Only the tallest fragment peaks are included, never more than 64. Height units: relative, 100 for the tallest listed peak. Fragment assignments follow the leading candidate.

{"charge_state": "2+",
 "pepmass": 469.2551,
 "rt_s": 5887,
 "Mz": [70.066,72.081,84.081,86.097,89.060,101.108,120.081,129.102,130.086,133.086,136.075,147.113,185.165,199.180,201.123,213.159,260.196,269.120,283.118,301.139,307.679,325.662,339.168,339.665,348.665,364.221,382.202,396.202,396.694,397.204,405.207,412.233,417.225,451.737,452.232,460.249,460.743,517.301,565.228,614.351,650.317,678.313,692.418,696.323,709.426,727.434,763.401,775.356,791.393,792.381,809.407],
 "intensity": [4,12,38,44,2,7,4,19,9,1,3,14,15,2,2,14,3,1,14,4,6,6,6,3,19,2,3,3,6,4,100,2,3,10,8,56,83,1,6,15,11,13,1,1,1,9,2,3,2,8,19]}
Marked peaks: nothing assigned
Top candidate: unidentified
Measured neutral mass: 936.496 Da

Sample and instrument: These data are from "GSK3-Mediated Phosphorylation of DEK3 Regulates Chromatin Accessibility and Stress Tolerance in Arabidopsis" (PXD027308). Sample from Arabidopsis thaliana. The sample: material: seedling nuclei; time: 10 days old; genotype: DEK3 T313A-GFP (phospho-null); treatment: GFP immunoprecipitation; extract: anti-GFP pull-down of cross-linked nuclear extract. The digest was prepared with trypsin. These are HCD spectra acquired on Q Exactive.